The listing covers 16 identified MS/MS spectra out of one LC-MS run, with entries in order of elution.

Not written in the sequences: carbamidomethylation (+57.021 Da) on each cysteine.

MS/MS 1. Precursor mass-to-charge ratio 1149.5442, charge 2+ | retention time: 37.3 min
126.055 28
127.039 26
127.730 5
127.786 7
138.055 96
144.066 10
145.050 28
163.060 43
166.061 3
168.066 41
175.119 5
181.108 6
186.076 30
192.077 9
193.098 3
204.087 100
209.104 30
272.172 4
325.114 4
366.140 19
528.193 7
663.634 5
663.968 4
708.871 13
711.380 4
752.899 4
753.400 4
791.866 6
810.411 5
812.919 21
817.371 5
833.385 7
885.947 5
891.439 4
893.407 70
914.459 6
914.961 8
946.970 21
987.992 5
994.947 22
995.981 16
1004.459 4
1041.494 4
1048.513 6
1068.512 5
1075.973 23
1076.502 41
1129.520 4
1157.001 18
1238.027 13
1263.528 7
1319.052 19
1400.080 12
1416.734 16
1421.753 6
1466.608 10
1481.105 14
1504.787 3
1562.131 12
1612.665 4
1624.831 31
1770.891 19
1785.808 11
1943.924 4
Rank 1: AHPDVEKN[+876.3223]ATALR
Assignment confidence: 90%
Annotation: y1 (175.119), b2 (209.104), b8 (891.439), a2 (181.108), oxonium HexNAc fragment (138.055), oxonium HexNAc fragment (144.066), oxonium HexNAc-2H2O (168.066), oxonium HexNAc-H2O (186.076), oxonium HexNAc (204.087), oxonium HexHexNAc (366.140), oxonium Hex2HexNAc (528.193), Y0^2 (711.380), Y1^2 (812.919), Y1+Fuc^2 (885.947), Y2^2 (914.459), Y4^2 (1076.502), Y0 (1421.753), Y1 (1624.831), Y1+Fuc (1770.891), Y2^2 iso1 (914.961)

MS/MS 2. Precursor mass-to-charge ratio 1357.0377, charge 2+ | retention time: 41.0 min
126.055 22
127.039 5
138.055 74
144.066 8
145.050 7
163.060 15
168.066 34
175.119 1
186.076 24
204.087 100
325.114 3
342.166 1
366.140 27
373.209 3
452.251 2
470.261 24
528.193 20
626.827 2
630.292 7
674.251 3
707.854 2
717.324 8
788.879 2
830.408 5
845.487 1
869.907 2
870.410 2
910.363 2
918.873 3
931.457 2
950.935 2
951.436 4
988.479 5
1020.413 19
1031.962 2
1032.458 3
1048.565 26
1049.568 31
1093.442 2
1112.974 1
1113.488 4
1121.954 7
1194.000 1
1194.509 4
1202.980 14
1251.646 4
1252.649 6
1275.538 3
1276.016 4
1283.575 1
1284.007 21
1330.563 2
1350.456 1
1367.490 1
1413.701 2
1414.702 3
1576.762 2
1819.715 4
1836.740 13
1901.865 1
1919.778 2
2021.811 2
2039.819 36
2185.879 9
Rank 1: SDEENCN[+876.3223]GTLSCPPEK
Assignment confidence: 90%
Annotation: y3 (373.209), y4 (470.261), y5 (630.292), y6 (717.324), y7 (830.408), y8 (931.457), y9 (988.479), b12 (1367.490), y4-H2O (452.251), b12-NH3 (1350.456), oxonium HexNAc fragment (138.055), oxonium HexNAc fragment (144.066), oxonium HexNAc-2H2O (168.066), oxonium HexNAc-H2O (186.076), oxonium HexNAc (204.087), oxonium HexHexNAc (366.140), oxonium Hex2HexNAc (528.193), Y0^2 (918.873), Y1^2 (1020.413), Y1+Fuc^2 (1093.442), Y2^2 (1121.954), Y3^2 (1202.980), Y4^2 (1284.007), Y0 (1836.740), Y1 (2039.819), Y1+Fuc (2185.879)

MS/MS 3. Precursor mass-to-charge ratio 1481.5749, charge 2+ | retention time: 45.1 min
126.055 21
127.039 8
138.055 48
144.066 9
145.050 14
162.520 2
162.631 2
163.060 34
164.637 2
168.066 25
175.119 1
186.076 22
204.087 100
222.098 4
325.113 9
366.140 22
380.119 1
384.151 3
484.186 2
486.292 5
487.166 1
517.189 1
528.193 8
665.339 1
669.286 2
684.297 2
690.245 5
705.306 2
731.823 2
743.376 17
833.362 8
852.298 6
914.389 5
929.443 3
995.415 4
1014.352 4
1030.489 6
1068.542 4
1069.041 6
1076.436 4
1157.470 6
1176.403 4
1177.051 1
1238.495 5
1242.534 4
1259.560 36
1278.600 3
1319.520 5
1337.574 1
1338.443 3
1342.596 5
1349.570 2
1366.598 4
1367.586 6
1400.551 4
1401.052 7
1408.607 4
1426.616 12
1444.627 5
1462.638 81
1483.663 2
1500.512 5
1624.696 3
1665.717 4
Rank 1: N[+1702.5813]DTGEPCPELK
Assignment confidence: 90%
Annotation: y4 (486.292), y6 (743.376), y8 (929.443), y9 (1030.489), b5 (517.189), oxonium HexNAc fragment (138.055), oxonium HexNAc fragment (144.066), oxonium HexNAc-2H2O (168.066), oxonium HexNAc-H2O (186.076), oxonium HexNAc (204.087), oxonium HexHexNAc (366.140), oxonium Hex2HexNAc (528.193), Y1^2 (731.823), Y2^2 (833.362), Y3^2 (914.389), Y4^2 (995.415), Y5^2 (1076.436), Y0 (1259.560), Y1 (1462.638), Y2 (1665.717), internal-EPCP (484.186)

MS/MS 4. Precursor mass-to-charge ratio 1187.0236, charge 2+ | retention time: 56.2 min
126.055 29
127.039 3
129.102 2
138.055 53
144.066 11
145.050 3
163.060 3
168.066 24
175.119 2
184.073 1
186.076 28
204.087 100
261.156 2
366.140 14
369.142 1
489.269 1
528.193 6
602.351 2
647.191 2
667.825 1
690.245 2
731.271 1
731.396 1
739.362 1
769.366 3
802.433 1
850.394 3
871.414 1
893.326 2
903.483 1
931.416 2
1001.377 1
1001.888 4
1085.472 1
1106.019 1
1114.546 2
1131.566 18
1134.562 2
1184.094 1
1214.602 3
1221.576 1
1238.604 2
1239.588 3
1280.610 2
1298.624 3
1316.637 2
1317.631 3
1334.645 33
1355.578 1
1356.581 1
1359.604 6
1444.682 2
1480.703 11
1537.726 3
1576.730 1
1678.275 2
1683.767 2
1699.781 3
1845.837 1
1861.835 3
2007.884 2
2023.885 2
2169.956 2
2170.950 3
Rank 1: NNTAELLDNK with an N-glycan of about 1241 Da, composition not settled
Assignment confidence: 90%
Annotation: y2 (261.156), y4 (489.269), y5 (602.351), y6 (731.396), y7 (802.433), y8 (903.483), b8 (871.414), y1-H2O (129.102), b7-NH3 (739.362), oxonium HexNAc fragment (138.055), oxonium HexNAc fragment (144.066), oxonium HexNAc-2H2O (168.066), oxonium HexNAc-H2O (186.076), oxonium HexNAc (204.087), oxonium HexHexNAc (366.140), oxonium Hex2HexNAc (528.193), Y1^2 (667.825), Y2^2 (769.366), Y3^2 (850.394), Y4^2 (931.416), Y0 (1131.566), Y1 (1334.645), Y1+Fuc (1480.703), Y2 (1537.726), Y3 (1699.781), Y4 (1861.835), Y5 (2023.885)

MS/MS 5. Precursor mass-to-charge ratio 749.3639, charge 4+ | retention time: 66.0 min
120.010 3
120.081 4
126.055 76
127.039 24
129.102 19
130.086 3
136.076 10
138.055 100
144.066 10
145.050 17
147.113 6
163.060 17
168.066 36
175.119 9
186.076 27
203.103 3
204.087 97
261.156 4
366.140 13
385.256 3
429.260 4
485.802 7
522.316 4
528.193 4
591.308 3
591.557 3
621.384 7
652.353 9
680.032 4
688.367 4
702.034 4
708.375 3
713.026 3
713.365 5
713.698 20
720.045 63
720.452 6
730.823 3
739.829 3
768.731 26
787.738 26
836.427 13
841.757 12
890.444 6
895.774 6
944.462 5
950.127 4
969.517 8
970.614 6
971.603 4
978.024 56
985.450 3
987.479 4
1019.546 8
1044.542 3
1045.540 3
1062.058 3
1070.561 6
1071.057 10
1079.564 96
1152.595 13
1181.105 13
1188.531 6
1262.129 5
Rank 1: N[+1038.3751]TTHRPYDIHVVHPLR as its M+1 isotope
Assignment confidence: 90%
Annotation: y1 (175.119), y3 (385.256), y4 (522.316), y5 (621.384), y6 (720.452), y7^2 (429.260), y8^2 (485.802), b8 (985.450), oxonium HexNAc fragment (138.055), oxonium HexNAc fragment (144.066), oxonium HexNAc-2H2O (168.066), oxonium HexNAc-H2O (186.076), oxonium HexNAc (204.087), oxonium HexHexNAc (366.140), oxonium Hex2HexNAc (528.193), Y0^3 (652.353), Y1^3 (720.045), Y1+Fuc^3 (768.731), Y2^3 (787.738), Y2+Fuc^3 (836.427), Y3^3 (841.757), Y4^3 (895.774), Y0^2 (978.024), Y1^2 (1079.564), Y1+Fuc^2 (1152.595), Y2^2 (1181.105), Y3^2 (1262.129), internal-TT (203.103), immonium Y (136.076)

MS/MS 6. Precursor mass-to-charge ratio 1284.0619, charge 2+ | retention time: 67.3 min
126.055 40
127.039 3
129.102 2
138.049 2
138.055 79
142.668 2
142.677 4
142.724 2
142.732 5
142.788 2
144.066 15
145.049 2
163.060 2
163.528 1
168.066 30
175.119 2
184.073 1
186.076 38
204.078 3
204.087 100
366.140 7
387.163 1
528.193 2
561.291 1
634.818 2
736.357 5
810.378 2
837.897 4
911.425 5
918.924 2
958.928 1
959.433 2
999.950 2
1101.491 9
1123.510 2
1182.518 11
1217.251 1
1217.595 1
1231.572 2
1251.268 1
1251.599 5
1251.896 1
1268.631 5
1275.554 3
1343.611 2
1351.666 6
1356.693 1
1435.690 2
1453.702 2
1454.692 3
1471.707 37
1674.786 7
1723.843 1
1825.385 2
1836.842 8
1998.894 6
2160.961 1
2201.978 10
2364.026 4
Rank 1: DRDFYITPN[+1298.4760]K
Assignment confidence: 90%
Annotation: b3 (387.163), b6 (810.378), b7 (911.425), y1-H2O (129.102), oxonium HexNAc fragment (138.055), oxonium HexNAc fragment (144.066), oxonium HexNAc-2H2O (168.066), oxonium HexNAc-H2O (186.076), oxonium HexNAc (204.087), oxonium HexHexNAc (366.140), oxonium Hex2HexNAc (528.193), Y0^2 (634.818), Y1^2 (736.357), Y2^2 (837.897), Y3^2 (918.924), Y4^2 (999.950), Y0 (1268.631), Y1 (1471.707), Y2 (1674.786), Y3 (1836.842), Y4 (1998.894), Y5 (2160.961)

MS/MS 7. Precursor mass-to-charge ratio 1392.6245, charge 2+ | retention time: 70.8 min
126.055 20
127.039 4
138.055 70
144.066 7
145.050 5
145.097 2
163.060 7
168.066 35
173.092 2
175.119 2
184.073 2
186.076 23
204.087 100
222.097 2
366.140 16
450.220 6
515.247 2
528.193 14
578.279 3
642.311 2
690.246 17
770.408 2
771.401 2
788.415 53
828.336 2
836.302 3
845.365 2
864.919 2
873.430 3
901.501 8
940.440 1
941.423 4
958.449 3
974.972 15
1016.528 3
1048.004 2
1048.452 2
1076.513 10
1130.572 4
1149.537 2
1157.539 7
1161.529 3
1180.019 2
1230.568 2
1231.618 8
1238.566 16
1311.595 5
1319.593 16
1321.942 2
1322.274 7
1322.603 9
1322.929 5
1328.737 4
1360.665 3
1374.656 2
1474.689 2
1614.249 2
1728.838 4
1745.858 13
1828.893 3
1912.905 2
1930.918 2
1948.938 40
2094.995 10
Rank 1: TAVN[+1038.3751]ETNDIPLQSTDK
Assignment confidence: 90%
Annotation: y4 (450.220), y5 (578.279), y7 (788.415), y8 (901.501), y9 (1016.528), y10 (1130.572), y11 (1231.618), y12 (1360.665), b2 (173.092), b5 (515.247), b8 (845.365), b9 (958.449), y7-H2O (770.408), b8-NH3 (828.336), b9-H2O (940.440), b9-NH3 (941.423), a2 (145.097), oxonium HexNAc fragment (138.055), oxonium HexNAc fragment (144.066), oxonium HexNAc-2H2O (168.066), oxonium HexNAc-H2O (186.076), oxonium HexNAc (204.087), oxonium HexHexNAc (366.140), oxonium Hex2HexNAc (528.193), Y0^2 (873.430), Y1^2 (974.972), Y1+Fuc^2 (1048.004), Y2^2 (1076.513), Y2+Fuc^2 (1149.537), Y3^2 (1157.539), Y4^2 (1238.566), Y5^2 (1319.593), Y0 (1745.858), Y1 (1948.938), Y1+Fuc (2094.995), internal-PLQSTD (642.311)

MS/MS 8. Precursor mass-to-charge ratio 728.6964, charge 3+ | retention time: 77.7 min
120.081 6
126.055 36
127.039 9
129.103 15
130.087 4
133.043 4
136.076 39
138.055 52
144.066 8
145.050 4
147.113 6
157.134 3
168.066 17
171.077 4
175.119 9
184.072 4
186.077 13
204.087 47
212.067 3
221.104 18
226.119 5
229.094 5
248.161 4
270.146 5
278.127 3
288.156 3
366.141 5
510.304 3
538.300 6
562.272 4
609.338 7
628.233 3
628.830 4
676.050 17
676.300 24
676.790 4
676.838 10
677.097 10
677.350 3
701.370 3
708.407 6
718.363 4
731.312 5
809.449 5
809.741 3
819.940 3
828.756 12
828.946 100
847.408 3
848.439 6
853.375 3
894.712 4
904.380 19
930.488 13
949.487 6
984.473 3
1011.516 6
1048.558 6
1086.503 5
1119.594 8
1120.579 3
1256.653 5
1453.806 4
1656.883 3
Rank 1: SSILHAVTPSN[+730.2644]VTK
Assignment confidence: 90%
Annotation: y1 (147.113), y2 (248.161), b3 (288.156), b5 (538.300), b6 (609.338), b7 (708.407), b8 (809.449), y1-H2O (129.103), y1-NH3 (130.087), b3-H2O (270.146), a5 (510.304), oxonium HexNAc fragment (138.055), oxonium HexNAc fragment (144.066), oxonium HexNAc-2H2O (168.066), oxonium HexNAc-H2O (186.077), oxonium HexNAc (204.087), oxonium HexHexNAc (366.141), Y1^2 (828.946), Y2^2 (930.488), Y3^2 (1011.516), Y0 (1453.806), Y1 (1656.883)

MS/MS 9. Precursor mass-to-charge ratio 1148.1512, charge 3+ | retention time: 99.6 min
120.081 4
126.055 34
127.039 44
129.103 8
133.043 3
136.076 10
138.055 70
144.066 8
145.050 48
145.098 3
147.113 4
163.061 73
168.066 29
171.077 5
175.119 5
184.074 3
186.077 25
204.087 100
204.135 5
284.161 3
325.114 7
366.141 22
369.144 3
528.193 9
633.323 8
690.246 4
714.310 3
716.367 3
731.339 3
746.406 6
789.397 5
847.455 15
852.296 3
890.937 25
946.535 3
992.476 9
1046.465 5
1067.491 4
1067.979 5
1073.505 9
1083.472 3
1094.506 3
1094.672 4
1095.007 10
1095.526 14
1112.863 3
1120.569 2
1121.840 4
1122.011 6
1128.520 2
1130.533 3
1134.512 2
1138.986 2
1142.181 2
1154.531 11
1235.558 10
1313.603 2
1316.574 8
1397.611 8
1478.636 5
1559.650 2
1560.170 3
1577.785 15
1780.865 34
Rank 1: FDSPANVTLSNDIGK with an N-glycan of about 1865 Da, composition not settled
Assignment confidence: 90%
Annotation: y1 (147.113), y2 (204.135), y6 (633.323), y7 (746.406), y8 (847.455), b7 (731.339), y1-H2O (129.103), b7-NH3 (714.310), oxonium HexNAc fragment (138.055), oxonium HexNAc fragment (144.066), oxonium HexNAc-2H2O (168.066), oxonium HexNAc-H2O (186.077), oxonium HexNAc (204.087), oxonium HexHexNAc (366.141), oxonium Hex2HexNAc (528.193), Y0^2 (789.397), Y1^2 (890.937), Y2^2 (992.476), Y3^2 (1073.505), Y4^2 (1154.531), Y5^2 (1235.558), Y0 (1577.785), Y1 (1780.865), immonium F (120.081)

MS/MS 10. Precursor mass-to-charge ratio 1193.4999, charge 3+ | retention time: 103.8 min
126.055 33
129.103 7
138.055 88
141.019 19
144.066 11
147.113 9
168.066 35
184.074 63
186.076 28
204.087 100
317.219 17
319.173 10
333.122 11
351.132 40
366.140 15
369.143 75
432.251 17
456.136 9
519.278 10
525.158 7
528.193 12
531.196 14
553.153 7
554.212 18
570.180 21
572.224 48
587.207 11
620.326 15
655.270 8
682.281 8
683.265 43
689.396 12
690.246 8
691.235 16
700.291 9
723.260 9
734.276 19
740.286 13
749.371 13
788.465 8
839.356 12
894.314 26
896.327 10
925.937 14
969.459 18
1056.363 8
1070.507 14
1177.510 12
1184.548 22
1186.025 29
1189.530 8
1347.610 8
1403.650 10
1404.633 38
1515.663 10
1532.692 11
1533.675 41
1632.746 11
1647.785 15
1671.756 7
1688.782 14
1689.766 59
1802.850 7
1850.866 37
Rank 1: DELDN[+1930.6923]GTDVSAVLGSR
Assignment confidence: 90%
Annotation: y3 (319.173), y4 (432.251), y7 (689.396), y8 (788.465), oxonium HexNAc fragment (138.055), oxonium HexNAc fragment (144.066), oxonium HexNAc-2H2O (168.066), oxonium HexNAc-H2O (186.076), oxonium HexNAc (204.087), oxonium HexHexNAc (366.140), oxonium Hex2HexNAc (528.193), Y1^2 (925.937), Y4^2 (1189.530), Y0 (1647.785), Y1 (1850.866)

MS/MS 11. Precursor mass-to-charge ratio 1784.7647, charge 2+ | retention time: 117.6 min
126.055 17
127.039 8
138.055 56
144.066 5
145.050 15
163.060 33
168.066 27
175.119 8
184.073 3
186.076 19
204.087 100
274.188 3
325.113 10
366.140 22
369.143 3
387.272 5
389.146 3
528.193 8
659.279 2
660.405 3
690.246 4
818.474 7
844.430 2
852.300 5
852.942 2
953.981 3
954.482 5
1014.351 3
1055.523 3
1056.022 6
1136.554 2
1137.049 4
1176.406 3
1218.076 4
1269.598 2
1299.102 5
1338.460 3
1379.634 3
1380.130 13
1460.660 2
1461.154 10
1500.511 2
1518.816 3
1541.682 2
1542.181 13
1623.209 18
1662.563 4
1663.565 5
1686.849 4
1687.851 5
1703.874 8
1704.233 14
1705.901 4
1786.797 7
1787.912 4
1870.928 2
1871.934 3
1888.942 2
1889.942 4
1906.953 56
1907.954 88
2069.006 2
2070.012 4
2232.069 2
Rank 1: SWDAQALN[+1864.6342]GTSSVLVR
Assignment confidence: 90%
Annotation: y1 (175.119), y2 (274.188), y3 (387.272), y6 (660.405), y8 (818.474), b3 (389.146), b6 (659.279), oxonium HexNAc fragment (138.055), oxonium HexNAc fragment (144.066), oxonium HexNAc-2H2O (168.066), oxonium HexNAc-H2O (186.076), oxonium HexNAc (204.087), oxonium HexHexNAc (366.140), oxonium Hex2HexNAc (528.193), Y1^2 (953.981), Y2^2 (1055.523), Y3^2 (1136.554), Y0 (1703.874), Y1 (1906.953), Y1^2 iso1 (954.482), Y2^2 iso1 (1056.022), Y3^2 iso1 (1137.049), Y1 iso1 (1907.954)

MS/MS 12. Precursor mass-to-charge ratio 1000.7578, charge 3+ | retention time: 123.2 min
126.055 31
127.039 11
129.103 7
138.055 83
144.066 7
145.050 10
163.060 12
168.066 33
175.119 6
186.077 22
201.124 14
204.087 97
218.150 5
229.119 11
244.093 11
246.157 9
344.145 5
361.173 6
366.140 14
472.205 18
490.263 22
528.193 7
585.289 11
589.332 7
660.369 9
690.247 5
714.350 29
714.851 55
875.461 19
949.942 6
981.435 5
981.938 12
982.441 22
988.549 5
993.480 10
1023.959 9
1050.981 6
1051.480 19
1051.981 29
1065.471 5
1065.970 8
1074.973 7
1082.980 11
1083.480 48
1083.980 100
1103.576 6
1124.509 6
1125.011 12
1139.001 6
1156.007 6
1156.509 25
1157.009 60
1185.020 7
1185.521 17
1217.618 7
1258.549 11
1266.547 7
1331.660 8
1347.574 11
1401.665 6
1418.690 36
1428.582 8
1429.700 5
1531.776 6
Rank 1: N[+1038.3751]M[+15.9949]TGDPFTFCRPFEAR
Assignment confidence: 90%
Annotation: y1 (175.119), y2 (246.157), y11^2 (714.350), oxonium HexNAc fragment (138.055), oxonium HexNAc fragment (144.066), oxonium HexNAc-2H2O (168.066), oxonium HexNAc-H2O (186.077), oxonium HexNAc (204.087), oxonium HexHexNAc (366.140), oxonium Hex2HexNAc (528.193), Y0^2 (981.435), Y1^2 (1082.980), Y1+Fuc^2 (1156.007), Y0^2 iso1 (981.938), Y0^2 iso2 (982.441)

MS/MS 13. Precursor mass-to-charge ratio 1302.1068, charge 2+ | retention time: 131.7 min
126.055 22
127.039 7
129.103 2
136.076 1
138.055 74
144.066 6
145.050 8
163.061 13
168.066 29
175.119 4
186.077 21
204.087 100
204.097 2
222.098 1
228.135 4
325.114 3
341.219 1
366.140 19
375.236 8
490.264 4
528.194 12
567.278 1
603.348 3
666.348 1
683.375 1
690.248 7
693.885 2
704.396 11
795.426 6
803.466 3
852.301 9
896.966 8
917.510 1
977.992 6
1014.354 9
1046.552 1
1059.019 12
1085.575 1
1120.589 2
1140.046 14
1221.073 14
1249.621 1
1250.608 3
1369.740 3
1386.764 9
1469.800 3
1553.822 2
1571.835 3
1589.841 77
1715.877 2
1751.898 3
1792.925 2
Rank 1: INLENVTLDSIR with an N-glycan of about 1216 Da, composition not settled
Assignment confidence: 90%
Annotation: y1 (175.119), y3 (375.236), y4 (490.264), y5 (603.348), y6 (704.396), y7 (803.466), y8 (917.510), y9 (1046.552), b2 (228.135), b3 (341.219), b6 (683.375), b5-NH3 (567.278), b6-NH3 (666.348), oxonium HexNAc fragment (138.055), oxonium HexNAc fragment (144.066), oxonium HexNAc-2H2O (168.066), oxonium HexNAc-H2O (186.077), oxonium HexNAc (204.087), oxonium HexHexNAc (366.140), oxonium Hex2HexNAc (528.194), Y0^2 (693.885), Y1^2 (795.426), Y2^2 (896.966), Y3^2 (977.992), Y4^2 (1059.019), Y5^2 (1140.046), Y0 (1386.764), Y1 (1589.841), Y2 (1792.925)

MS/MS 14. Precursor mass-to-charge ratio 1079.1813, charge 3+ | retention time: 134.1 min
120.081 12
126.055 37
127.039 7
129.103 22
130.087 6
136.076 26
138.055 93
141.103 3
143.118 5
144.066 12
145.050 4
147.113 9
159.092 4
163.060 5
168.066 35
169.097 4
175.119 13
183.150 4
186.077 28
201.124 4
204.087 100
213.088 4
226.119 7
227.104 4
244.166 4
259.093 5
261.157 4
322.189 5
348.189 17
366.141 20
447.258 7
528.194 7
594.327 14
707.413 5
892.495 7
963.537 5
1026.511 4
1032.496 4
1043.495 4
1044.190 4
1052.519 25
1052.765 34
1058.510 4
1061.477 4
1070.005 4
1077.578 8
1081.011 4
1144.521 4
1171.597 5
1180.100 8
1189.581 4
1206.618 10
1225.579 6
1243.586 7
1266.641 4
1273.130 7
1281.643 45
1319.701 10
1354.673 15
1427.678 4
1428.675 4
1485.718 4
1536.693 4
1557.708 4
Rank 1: ALHSN[+876.3223]STETVLENANAIFVSNK
Assignment confidence: 90%
Annotation: y1 (147.113), y2 (261.157), y3 (348.189), y4 (447.258), y5 (594.327), y6 (707.413), y8 (892.495), y9 (963.537), y10 (1077.578), y11 (1206.618), y12 (1319.701), b3 (322.189), y1-H2O (129.103), y1-NH3 (130.087), y11-NH3 (1189.581), oxonium HexNAc fragment (138.055), oxonium HexNAc fragment (144.066), oxonium HexNAc-2H2O (168.066), oxonium HexNAc-H2O (186.077), oxonium HexNAc (204.087), oxonium HexHexNAc (366.141), oxonium Hex2HexNAc (528.194), Y0^2 (1180.100), Y1^2 (1281.643), Y1+Fuc^2 (1354.673), internal-TV (201.124), immonium F (120.081)

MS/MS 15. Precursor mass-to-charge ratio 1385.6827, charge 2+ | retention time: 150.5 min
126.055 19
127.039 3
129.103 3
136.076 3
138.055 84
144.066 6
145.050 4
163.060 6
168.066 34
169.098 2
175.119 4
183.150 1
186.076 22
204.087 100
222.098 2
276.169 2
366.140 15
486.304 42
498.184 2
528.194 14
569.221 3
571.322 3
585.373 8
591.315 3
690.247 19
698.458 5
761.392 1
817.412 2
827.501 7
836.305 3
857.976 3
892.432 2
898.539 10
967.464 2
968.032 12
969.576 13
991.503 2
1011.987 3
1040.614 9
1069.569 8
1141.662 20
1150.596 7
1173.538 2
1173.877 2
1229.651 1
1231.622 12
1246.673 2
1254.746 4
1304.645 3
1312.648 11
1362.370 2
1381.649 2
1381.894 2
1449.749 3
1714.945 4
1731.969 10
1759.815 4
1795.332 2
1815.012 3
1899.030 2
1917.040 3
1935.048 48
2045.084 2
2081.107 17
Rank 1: VTYN[+1038.3751]ITAAAELVPLTR
Assignment confidence: 90%
Annotation: y1 (175.119), y2 (276.169), y4 (486.304), y5 (585.373), y6 (698.458), y7 (827.501), y8 (898.539), y9 (969.576), y10 (1040.614), y11 (1141.662), y12 (1254.746), b5 (591.315), b12 (1246.673), b8-NH3 (817.412), b12-NH3 (1229.651), oxonium HexNAc fragment (138.055), oxonium HexNAc fragment (144.066), oxonium HexNAc-2H2O (168.066), oxonium HexNAc-H2O (186.076), oxonium HexNAc (204.087), oxonium HexHexNAc (366.140), oxonium Hex2HexNAc (528.194), Y1^2 (968.032), Y2^2 (1069.569), Y3^2 (1150.596), Y4^2 (1231.622), Y5^2 (1312.648), Y0 (1731.969), Y1 (1935.048), Y1+Fuc (2081.107), immonium Y (136.076)

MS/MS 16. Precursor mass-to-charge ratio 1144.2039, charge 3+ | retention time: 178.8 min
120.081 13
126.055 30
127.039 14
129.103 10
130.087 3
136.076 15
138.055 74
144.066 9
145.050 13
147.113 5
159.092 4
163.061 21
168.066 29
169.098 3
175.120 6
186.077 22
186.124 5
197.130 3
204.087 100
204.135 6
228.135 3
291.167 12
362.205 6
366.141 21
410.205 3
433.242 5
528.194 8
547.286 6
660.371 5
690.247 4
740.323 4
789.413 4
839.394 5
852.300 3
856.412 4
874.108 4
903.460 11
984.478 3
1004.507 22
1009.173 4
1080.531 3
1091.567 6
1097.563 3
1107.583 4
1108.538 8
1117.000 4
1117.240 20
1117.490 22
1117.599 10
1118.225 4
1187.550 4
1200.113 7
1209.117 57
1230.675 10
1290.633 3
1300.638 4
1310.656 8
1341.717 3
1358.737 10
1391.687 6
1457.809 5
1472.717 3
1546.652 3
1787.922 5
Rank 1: QANISNEVQILTNELNAASGK plus an N-glycan near 1216 Da; its composition is open
Assignment confidence: 90%
Annotation: y1 (147.113), y2 (204.135), y3 (291.167), y4 (362.205), y5 (433.242), y6 (547.286), y7 (660.371), y8 (789.413), y9 (903.460), y10 (1004.507), y11 (1117.599), y12 (1230.675), y13 (1358.737), y14 (1457.809), y17 (1787.922), b8 (856.412), b9 (984.478), b10 (1097.563), y1-H2O (129.103), y1-NH3 (130.087), y2-H2O (186.124), y13-NH3 (1341.717), b4-NH3 (410.205), b7-NH3 (740.323), b8-NH3 (839.394), b10-NH3 (1080.531), oxonium HexNAc fragment (138.055), oxonium HexNAc fragment (144.066), oxonium HexNAc-2H2O (168.066), oxonium HexNAc-H2O (186.077), oxonium HexNAc (204.087), oxonium HexHexNAc (366.141), oxonium Hex2HexNAc (528.194), Y2^3 (874.108), Y0^2 (1107.583), Y1^2 (1209.117), Y2^2 (1310.656), Y3^2 (1391.687), Y4^2 (1472.717), internal-NI (228.135)

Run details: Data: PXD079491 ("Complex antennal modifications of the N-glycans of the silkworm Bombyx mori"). In terms of species, the sample is from Bombyx mori. Digestion enzyme: trypsin. The instrument in this experiment was Q Exactive HF; ions were fragmented by HCD.